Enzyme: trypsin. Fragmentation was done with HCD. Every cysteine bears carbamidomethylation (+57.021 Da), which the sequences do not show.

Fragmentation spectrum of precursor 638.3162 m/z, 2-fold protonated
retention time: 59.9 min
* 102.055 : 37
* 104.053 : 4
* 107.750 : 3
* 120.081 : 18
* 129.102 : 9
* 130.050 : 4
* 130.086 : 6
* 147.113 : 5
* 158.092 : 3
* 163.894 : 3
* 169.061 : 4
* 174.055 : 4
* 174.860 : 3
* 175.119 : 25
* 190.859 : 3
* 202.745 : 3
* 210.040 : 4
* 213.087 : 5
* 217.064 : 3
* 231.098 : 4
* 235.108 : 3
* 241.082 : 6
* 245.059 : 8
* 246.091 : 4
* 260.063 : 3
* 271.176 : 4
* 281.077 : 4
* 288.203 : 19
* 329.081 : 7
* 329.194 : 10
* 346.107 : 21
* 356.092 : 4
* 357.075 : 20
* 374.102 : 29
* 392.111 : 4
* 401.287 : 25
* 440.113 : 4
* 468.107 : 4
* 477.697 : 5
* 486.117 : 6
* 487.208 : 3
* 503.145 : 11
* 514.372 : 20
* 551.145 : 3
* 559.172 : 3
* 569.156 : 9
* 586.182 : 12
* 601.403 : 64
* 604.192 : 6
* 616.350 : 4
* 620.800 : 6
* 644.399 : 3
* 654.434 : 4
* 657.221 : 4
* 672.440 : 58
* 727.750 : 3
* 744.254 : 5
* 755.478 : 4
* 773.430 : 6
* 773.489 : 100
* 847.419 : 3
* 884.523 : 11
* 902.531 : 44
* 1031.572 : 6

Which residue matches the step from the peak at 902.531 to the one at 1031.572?
Observed 129.041, residue mass 129.043, matched to glutamate (E).

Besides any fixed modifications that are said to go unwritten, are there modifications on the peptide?
Yes, this peptide carries oxidation on M1 and ammonia loss on N2.

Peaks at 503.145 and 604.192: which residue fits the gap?
The gap comes to 101.047. The residue that fits is threonine (T), residue mass 101.048.

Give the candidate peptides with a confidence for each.
M[Oxidation]N[Ammonia-loss]EETASLLLR
Probability: 90%
Alternatives: nothing close

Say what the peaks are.
175.119 -> y1 | 288.203 -> y2 | 401.287 -> y3 | 514.372 -> y4 | 601.403 -> y5 | 672.440 -> y6 | 773.489 -> y7 | 902.531 -> y8 | 1031.572 -> y9 | 245.059 -> b2 | 374.102 -> b3 | 503.145 -> b4 | 604.192 -> b5 | 158.092 -> y1-NH3 | 271.176 -> y2-NH3 | 654.434 -> y6-H2O | 755.478 -> y7-H2O | 884.523 -> y8-H2O | 356.092 -> b3-H2O | 357.075 -> b3-NH3 | 486.117 -> b4-NH3 | 586.182 -> b5-H2O | 657.221 -> b6-H2O | 744.254 -> b7-H2O | 217.064 -> a2 | 346.107 -> a3 | 213.087 -> int. ET-H2O | 231.098 -> int. ET | 102.055 -> imm(E) | 104.053 -> imm(M)

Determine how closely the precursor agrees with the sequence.
Theoretical m/z = 638.3161, thus error = +0.2 ppm.

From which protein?
Carboxylesterase 1C (Ces1c, P23953), residues 360 to 370; it is shared, with other genes numbering 1.